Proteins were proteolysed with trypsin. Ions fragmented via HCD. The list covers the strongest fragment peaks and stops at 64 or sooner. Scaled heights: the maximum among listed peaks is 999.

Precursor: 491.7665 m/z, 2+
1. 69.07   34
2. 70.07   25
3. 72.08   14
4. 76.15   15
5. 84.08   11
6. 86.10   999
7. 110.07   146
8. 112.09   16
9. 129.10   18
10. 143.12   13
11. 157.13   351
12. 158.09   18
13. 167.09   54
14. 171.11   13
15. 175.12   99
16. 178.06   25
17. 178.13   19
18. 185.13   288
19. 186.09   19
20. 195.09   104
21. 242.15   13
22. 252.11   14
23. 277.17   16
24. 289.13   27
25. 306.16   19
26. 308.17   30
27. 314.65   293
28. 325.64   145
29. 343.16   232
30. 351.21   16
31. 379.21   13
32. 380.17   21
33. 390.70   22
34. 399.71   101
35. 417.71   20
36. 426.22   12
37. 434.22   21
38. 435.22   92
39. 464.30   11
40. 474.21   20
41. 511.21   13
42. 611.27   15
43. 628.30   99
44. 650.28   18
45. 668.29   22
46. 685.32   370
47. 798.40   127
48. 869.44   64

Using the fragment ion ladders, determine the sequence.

The precursor sits at m/z 491.7665 with charge 2+, so the neutral mass is 981.518 Da.

In the y series, reading runs from the C-terminus and begins at water plus a proton (19.018):
y1 175.12: +156.10 = R
y2 306.16: +131.04 = M
y3 434.22: +128.06 = Q
y5 628.30: +194.08 = perhaps G + H (order unknown)
y6 685.32: +57.02 = G
y7 798.40: +113.08 = L/I
y8 869.44: +71.04 = A
Final y -> MH+: 113.09 = L/I

Reading, N- to C-terminus: LALG[gap 194.08]QMR (unresolved stretches are given as masses). I and L are not distinguished.

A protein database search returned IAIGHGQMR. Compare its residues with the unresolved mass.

194.08: HG, 194.080 by calculation
Calculated mass 981.518 Da; observed 981.518 Da.

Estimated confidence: 99%
Fragment assignments:
86.10 → imm L/I
110.07 → imm H
112.09 → imm R-NH3
143.12 → IG-CO internal
157.13 → a2
158.09 → y1-NH3
167.09 → GH-CO internal
171.11 → IG internal
175.12 → y1
185.13 → b2
186.09 → GQ internal
195.09 → GH internal
242.15 → AIG internal
252.11 → GHG internal
289.13 → y2-NH3
306.16 → y2
308.17 → IGH internal
314.65 → y5²⁺
343.16 → y6²⁺
379.21 → AIGH internal
380.17 → GHGQ internal
399.71 → y7²⁺
434.22 → y3
435.22 → y8²⁺
474.21 → y4-NH3
611.27 → y5-NH3
628.30 → y5
668.29 → y6-NH3
685.32 → y6
798.40 → y7
869.44 → y8